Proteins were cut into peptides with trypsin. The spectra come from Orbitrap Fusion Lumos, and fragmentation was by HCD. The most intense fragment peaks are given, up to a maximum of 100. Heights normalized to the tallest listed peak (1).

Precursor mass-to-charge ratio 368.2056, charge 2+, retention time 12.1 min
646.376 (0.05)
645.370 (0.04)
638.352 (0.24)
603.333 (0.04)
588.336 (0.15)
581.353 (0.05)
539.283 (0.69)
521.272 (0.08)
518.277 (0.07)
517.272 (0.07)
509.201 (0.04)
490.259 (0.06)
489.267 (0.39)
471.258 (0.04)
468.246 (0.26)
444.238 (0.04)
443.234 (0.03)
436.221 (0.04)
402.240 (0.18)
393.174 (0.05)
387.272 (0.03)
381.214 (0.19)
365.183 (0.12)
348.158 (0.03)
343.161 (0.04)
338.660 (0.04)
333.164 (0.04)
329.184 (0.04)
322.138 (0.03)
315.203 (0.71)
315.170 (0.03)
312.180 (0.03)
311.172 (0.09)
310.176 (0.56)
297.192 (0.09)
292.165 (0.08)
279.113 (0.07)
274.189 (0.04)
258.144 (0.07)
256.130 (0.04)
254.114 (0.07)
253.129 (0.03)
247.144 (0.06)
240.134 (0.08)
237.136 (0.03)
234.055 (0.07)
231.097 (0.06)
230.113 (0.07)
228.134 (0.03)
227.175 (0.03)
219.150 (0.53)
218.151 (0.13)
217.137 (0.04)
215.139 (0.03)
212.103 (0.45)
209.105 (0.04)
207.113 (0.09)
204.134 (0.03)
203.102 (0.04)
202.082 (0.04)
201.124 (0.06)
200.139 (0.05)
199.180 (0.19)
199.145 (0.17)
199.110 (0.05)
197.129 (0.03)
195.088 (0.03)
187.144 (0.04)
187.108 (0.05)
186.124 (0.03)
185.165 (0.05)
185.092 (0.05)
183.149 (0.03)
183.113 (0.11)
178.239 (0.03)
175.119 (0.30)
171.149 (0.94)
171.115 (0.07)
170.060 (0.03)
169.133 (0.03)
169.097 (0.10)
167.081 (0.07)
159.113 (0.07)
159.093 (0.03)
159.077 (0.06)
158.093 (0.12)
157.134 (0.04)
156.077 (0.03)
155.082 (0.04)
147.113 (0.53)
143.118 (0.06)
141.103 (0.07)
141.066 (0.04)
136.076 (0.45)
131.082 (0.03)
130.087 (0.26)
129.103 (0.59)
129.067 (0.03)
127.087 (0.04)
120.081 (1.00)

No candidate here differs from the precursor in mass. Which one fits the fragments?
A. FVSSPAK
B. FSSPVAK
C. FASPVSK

A (FVSSPAK). Count of matched b and y ions: 6 for A, 4 for B and 2 for C.

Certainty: 0.99
Labelled peaks: 120.081: imm F | 129.103: y1-H2O | 130.087: y1-NH3 | 147.113: y1 | 200.139: y2-H2O | 201.124: y2-NH3 | 218.151: y2 | 219.150: a2 | 247.144: b2 | 256.130: internal SPA | 297.192: y3-H2O | 315.203: y3 | 343.161: internal SSPA | 471.258: y5-H2O | 489.267: y5 | 588.336: y6